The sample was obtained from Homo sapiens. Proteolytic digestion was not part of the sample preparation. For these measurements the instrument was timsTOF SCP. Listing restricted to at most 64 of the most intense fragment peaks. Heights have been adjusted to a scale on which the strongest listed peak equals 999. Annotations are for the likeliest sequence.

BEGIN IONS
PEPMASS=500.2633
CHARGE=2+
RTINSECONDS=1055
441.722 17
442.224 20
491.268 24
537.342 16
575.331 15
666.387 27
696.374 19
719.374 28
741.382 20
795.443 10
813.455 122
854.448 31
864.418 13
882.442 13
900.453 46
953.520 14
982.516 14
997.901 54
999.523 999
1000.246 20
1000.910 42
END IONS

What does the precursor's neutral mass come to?
(m/z − 1.00728) × 2 = 998.512 Da.

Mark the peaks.
y4 at 537.342; y5 at 666.387; y6 at 813.455; b6 at 719.374; b7 at 882.442; b7++ at 441.722; y6-H2O at 795.443; b7-H2O at 864.418; a7 at 854.448; p at 999.523

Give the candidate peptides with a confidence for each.
#1 GEFEKKYV, probability 99%

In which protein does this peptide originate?
GTP-binding nuclear protein Ran (RAN, P62826), residues 33 to 40.

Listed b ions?
b6 and b7.

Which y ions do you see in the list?
y4, y5 and y6.